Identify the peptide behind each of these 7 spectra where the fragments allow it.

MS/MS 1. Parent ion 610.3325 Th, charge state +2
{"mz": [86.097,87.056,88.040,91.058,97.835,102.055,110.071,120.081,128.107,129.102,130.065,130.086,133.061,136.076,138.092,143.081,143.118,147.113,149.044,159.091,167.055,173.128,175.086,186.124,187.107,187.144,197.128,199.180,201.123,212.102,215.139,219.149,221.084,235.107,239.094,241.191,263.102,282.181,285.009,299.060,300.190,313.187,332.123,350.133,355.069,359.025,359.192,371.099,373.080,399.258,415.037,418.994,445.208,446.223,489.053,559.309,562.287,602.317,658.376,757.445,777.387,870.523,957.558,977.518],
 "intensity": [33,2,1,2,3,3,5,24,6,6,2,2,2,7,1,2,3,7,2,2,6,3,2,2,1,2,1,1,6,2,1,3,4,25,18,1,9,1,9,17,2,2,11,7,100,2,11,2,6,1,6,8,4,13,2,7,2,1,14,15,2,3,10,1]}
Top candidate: DFSLVVISPS(+27.99)K
Confidence: moderate
Also possible: DFSLVVIS(+27.99)PSK, very low
Precursor neutral mass: 1218.650 Da
Peak annotations under the best match: imm L/I 86.097, a1 88.040, imm F 120.081, y1-H2O 129.102, y1-NH3 130.086, y1 147.113, internal SL-CO 173.128, internal SL 201.123, a2 235.107, b2 263.102, internal SLV-H2O 282.181, internal SLV 300.190, b3-H2O 332.123, b3 350.133, y3 359.192, internal SLVV 399.258, b4-H2O 445.208, y4 446.223, y5 559.309, b5 562.287, y6 658.376, y7 757.445, y8 870.523, y9 957.558

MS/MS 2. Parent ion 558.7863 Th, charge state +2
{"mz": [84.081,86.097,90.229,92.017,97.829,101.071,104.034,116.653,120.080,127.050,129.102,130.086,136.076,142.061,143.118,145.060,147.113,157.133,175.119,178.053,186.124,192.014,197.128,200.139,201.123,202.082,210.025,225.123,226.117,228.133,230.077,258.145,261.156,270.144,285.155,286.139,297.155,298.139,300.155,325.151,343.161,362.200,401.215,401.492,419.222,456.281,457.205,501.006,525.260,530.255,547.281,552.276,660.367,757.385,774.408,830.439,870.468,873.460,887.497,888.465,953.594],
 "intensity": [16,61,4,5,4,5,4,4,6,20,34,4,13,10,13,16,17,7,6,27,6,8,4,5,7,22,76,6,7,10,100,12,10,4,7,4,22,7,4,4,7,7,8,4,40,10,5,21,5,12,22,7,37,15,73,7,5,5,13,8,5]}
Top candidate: D(+57.02)GLNLQGTNK
Confidence: low
Also possible: (+57.02)-DGLNLQGTNK, very low
Precursor neutral mass: 1115.558 Da
Peak annotations under the best match: imm K-NH3 84.081, imm L/I 86.097, imm Q 101.071, y1-H2O 129.102, y1-NH3 130.086, a1 145.060, y1 147.113, internal LN-CO 200.139, a2 202.082, internal LN 228.133, b2 230.077, y2 261.156, internal GLN 285.155, b3-H2O 325.151, b3 343.161, y3 362.200, y4-H2O 401.215, y4 419.222, b4 457.205, y5-NH3 530.255, y5 547.281, b5-H2O 552.276, y6 660.367, y7-NH3 757.385, y7 774.408, y8-NH3 870.468, y8 887.497

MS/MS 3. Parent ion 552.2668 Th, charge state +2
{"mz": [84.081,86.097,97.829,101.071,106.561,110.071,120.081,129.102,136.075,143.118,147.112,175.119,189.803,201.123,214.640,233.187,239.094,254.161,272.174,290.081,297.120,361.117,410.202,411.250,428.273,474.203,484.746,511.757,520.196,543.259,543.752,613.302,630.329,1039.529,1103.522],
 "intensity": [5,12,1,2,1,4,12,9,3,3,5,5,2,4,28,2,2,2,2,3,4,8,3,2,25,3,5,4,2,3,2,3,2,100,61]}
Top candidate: (+27.99)-M(+15.99)NALSDPRR
Confidence: high
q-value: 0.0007 | Precursor neutral mass: 1102.519 Da
Peak annotations: imm L/I 86.097, y1 175.119, b2 290.081, b3-CH4SO 297.120, b3 361.117, b4-CH4SO 410.202, y3-NH3 411.250, y3 428.273, b4 474.203, p-H2O²⁺ 543.259, p-NH3²⁺ 543.752, y5-NH3 613.302, y5 630.329, p 1103.522

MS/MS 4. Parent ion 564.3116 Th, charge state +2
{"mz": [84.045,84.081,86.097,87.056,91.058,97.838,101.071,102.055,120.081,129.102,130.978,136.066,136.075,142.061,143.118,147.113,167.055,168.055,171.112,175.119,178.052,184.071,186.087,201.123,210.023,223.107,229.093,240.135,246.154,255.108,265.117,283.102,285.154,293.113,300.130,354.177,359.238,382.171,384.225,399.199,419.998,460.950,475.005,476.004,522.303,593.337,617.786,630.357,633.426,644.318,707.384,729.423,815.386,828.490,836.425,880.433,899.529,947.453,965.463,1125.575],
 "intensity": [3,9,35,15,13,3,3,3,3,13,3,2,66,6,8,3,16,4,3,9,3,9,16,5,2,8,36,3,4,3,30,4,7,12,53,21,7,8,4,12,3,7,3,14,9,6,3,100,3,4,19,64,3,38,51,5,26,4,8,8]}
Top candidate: (+57.02)-GNAVVPLTGSR
Confidence: moderate
Precursor neutral mass: 1126.609 Da
Peak annotations: imm L/I 86.097, a1 87.056, internal AV-CO 143.118, internal AV 171.112, y1 175.119, internal NA 186.087, b2 229.093, b3-NH3 283.102, internal NAV 285.154, b3 300.130, b4-NH3 382.171, internal NAVV 384.225, b4 399.199, y6 630.357, y7 729.423, y8 828.490, y9 899.529

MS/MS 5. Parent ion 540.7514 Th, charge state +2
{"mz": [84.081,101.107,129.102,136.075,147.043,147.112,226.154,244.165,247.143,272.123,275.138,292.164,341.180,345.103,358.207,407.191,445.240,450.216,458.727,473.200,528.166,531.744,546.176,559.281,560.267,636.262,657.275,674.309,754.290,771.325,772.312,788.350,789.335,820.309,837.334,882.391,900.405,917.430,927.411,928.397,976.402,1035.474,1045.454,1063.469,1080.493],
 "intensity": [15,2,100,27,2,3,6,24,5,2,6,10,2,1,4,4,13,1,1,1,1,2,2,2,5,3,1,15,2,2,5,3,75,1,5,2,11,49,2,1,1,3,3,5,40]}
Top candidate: YKDNN(+0.98)SNPK
Confidence: high
Also possible: YKDN(+0.98)NSNPK, very low
Precursor neutral mass: 1079.488 Da
Peak annotations under the best match: imm K-NH3 84.081, imm K 101.107, y1-H2O 129.102, imm Y 136.075, y1 147.112, y2-H2O 226.154, y2 244.165, y5-NH3²⁺ 272.123, b2-NH3 275.138, b2 292.164, y3-NH3 341.180, internal DNN(+0.98) 345.103, y3 358.207, b3 407.191, y4 445.240, y8-H2O²⁺ 450.216, internal KDNN(+0.98) 473.200, p-H2O²⁺ 531.744, y5 560.267, b5 636.262, y6 674.309, y7-H2O 771.325, y7-NH3 772.312, y7 789.335, b7-NH3 820.309, b7 837.334, y8-NH3 900.405, y8 917.430, p 1080.493

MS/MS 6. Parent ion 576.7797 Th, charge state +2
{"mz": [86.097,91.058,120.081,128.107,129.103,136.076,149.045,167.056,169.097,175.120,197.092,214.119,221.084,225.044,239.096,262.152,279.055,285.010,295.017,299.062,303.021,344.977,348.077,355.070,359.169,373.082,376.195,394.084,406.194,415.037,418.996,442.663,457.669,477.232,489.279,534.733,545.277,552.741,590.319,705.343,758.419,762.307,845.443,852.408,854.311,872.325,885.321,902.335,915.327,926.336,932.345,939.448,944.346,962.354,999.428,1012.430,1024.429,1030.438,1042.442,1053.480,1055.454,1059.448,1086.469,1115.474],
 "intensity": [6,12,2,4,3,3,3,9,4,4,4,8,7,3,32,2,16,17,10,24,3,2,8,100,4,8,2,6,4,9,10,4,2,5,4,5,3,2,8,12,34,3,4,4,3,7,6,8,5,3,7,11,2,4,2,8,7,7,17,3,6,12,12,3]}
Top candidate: VNSFDLAD(+57.02)SK
Confidence: low
Precursor neutral mass: 1151.545 Da
Peak annotations: imm L/I 86.097, imm F 120.081, y1-H2O 129.103, b2-NH3 197.092, b2 214.119, y3 406.194, y4 477.232, y5 590.319, y6 705.343, y7 852.408, y8 939.448, y9 1053.480

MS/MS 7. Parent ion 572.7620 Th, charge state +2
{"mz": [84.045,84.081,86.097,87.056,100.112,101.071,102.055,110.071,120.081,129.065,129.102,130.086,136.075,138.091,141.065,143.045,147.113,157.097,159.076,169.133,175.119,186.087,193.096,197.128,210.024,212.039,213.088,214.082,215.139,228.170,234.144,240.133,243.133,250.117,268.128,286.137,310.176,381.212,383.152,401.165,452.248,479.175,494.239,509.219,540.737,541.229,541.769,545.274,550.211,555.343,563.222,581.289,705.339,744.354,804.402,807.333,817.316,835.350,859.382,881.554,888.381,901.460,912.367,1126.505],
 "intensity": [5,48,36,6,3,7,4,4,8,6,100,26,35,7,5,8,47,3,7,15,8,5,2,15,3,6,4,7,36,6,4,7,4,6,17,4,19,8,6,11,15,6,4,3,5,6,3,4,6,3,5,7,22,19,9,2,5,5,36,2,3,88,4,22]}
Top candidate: (+27.99)-EKDYEAAYK
Confidence: low
Also possible: EK(+27.99)DYEAAYK, very low
Precursor neutral mass: 1143.509 Da
Peak annotations under the best match: imm E-H2O 84.045, imm K-NH3 84.081, imm E 102.055, y1-H2O 129.102, y1-NH3 130.086, imm Y 136.075, y1 147.113, b2-H2O 268.128, b2 286.137, y2 310.176, y3 381.212, b3-H2O 383.152, b3 401.165, y4 452.248, internal DYEA 479.175, y8²⁺ 494.239, y5 581.289, y6 744.354, b7 835.350, y7 859.382

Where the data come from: The analysed material came from Flavobacterium johnsoniae. The peptides come from proteins digested with trypsin. The data come from Q Exactive Plus. Multiply charged fragments may be listed at their singly charged m/z, since the data were charge-deconvoluted.